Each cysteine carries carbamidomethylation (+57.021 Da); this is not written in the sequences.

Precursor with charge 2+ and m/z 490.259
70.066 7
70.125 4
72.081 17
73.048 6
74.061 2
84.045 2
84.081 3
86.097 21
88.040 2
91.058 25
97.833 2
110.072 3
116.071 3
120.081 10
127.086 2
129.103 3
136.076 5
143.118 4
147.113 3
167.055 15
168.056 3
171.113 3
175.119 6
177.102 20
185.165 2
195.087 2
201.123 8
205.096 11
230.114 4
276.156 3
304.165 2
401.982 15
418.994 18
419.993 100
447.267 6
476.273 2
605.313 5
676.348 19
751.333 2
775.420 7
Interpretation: GFVAESLEK (prob. 99%)
Elemental formula: C44H70N10O15 | Calculated mass: 978.5022 Da | Explained intensity: 34% | Backbone bonds with an ion: 6 of 8 | From protein: Elongation factor Ts (tsf, O82851) | Residues: 93-101 | Species: Pseudomonas aeruginosa | Neutral mass: 978.503 Da | Order not fixed by the main ion series: G1-F2, S6-L7
Marked peaks: 72.081 -> imm(V), 84.045 -> imm(E-H2O), 84.081 -> imm(K-NH3), 86.097 -> imm(L/I), 120.081 -> imm(F), 129.103 -> y1-H2O, 147.113 -> y1, 177.102 -> a2, 205.096 -> b2, 276.156 -> y2, 304.165 -> b3, 476.273 -> y4, 605.313 -> y5, 676.348 -> y6, 775.420 -> y7

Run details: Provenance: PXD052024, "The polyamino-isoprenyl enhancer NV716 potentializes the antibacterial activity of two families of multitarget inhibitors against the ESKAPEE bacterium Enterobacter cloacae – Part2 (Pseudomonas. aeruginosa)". Organism: Pseudomonas aeruginosa BWHPSA046. Sample details: strain: PAO1; material: total cell lysate; extract: streptavidin enrichment of desthiobiotin-clicked proteins. The protease used was trypsin. For these measurements the instrument was Q Exactive Plus. These are deconvoluted peaks, so an ion of higher charge, the precursor included, can appear at its 1+ m/z.